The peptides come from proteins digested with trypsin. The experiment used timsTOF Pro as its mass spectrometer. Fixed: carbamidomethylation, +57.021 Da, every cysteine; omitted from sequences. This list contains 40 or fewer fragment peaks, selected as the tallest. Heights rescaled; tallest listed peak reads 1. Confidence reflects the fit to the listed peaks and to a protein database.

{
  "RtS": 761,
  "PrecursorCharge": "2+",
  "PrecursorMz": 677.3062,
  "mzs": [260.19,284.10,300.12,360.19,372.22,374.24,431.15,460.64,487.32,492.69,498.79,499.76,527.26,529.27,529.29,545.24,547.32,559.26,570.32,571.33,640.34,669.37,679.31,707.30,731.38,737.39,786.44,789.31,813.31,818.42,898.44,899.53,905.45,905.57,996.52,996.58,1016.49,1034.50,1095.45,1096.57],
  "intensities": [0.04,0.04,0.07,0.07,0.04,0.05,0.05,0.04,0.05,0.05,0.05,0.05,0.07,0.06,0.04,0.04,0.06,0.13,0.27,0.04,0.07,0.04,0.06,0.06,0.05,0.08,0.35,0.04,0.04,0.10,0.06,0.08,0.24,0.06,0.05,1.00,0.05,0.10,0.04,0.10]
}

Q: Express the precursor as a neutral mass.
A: The neutral mass is 1352.598 Da, from (m/z − 1.00728) × 2.

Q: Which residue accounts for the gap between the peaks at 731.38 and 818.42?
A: Here the gap is 87.04, a match for serine (S) with its residue mass of 87.03.

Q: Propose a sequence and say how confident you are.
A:
- MSTESSEDLQVK | near certain, 99%

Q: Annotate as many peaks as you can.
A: 374.24: y3 | 487.32: y4 | 731.38: y6 | 818.42: y7 | 905.45: y8 | 1034.50: y9 | 1016.49: y9-H2O | 559.26: y10-H2O(2+) | 431.15: b4-H2O

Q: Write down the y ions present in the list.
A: y3, y4, y6, y7, y8 and y9.